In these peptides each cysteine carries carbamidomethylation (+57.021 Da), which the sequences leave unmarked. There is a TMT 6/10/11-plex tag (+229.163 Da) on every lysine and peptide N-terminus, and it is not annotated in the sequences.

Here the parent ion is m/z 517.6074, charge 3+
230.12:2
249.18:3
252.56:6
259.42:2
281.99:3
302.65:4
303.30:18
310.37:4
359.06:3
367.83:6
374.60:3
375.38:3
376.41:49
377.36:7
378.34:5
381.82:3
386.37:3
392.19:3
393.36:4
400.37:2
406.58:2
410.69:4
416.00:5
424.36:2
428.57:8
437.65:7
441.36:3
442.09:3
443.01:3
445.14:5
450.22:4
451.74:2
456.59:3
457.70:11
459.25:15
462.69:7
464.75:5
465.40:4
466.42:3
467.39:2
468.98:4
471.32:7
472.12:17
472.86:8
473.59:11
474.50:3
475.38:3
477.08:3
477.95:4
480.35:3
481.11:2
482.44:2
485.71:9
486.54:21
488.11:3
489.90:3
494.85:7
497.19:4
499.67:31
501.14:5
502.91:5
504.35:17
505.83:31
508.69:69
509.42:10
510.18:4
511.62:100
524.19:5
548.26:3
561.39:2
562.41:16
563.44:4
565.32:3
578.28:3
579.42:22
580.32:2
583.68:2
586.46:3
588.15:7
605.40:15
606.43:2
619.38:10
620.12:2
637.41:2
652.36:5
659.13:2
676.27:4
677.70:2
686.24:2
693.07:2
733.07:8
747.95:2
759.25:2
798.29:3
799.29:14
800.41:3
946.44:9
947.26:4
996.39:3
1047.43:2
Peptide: FCDFFTQK, probability 99%
PTMs: only the fixed ones
Monoisotopic mass: 1549.8005 Da
Error: -0.1 ppm
Matched intensity: 36%
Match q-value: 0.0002
Protein's organism: Paratrimastix pyriformis
Order taken from the database: F1-D3
Explained peaks: 303.30 = y3++, 376.41 = y1+, 473.59 = b5++, 504.35 = y2+, 509.42 = a2+, 511.62 = p-H2O+++, 579.42 = b7-H2O++ or y7-NH3++, 605.40 = y3+, 606.43 = y3+ iso1, 652.36 = b3+, 799.29 = b4+, 800.41 = b4+ iso1, 946.44 = b5+, 947.26 = b5+ iso1, 1047.43 = b6+

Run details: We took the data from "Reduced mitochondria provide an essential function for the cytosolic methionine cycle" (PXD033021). Derived from Paratrimastix pyriformis. Recorded for this sample: material: cells; tmt channels: differential centrifugation subcellular fractions (LOPIT). Protein cleavage by trypsin. Fragmentation: CID; instrument: Orbitrap Fusion. The fragment scans are low resolution (about ±0.5 m/z).